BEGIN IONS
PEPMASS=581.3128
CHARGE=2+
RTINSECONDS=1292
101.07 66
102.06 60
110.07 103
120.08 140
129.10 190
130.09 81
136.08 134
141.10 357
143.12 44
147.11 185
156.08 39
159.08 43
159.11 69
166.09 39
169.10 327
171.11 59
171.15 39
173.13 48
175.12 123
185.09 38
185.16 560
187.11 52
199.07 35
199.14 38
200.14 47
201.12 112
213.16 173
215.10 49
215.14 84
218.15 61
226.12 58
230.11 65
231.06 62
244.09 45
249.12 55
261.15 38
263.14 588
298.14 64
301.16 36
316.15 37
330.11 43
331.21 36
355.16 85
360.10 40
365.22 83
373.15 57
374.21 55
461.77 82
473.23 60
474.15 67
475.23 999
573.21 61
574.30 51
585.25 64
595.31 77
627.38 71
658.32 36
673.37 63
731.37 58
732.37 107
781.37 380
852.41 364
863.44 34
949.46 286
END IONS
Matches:
#1 LVPAGETEFAK - 99%
Modifications: none; Chemical formula: C53H84N12O17; Calculated mass: 1160.6077 Da; Bonds covered: 7 of 10; Order taken from the database: L1-V2, G5-E6, T7-E8
Matched peaks:
m/z 475.23: y9^2
m/z 185.16: a2
m/z 781.37: y7
m/z 852.41: y8
m/z 141.10: int. PA-28
m/z 169.10: int. PA
m/z 949.46: y9
m/z 129.10: y1-18
m/z 147.11: y1
m/z 213.16: b2
m/z 120.08: imm. F
m/z 201.12: y2-17
m/z 355.16: int. PAGE
m/z 365.22: y3
m/z 130.09: y1-17
m/z 595.31: y5
m/z 585.25: int. PAGETE
m/z 218.15: y2
m/z 102.06: imm. E
m/z 226.12: int. PAG
m/z 200.14: y2-18

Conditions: The sample analysed here came from Arabidopsis thaliana. Recorded for this sample: material: anthers; time: flower stage 12-15; genotype: QQS overexpression (35S:QQS-Flag); extract: anti-FLAG immunoprecipitation. Digest: trypsin. Acquired on LTQ with HCD.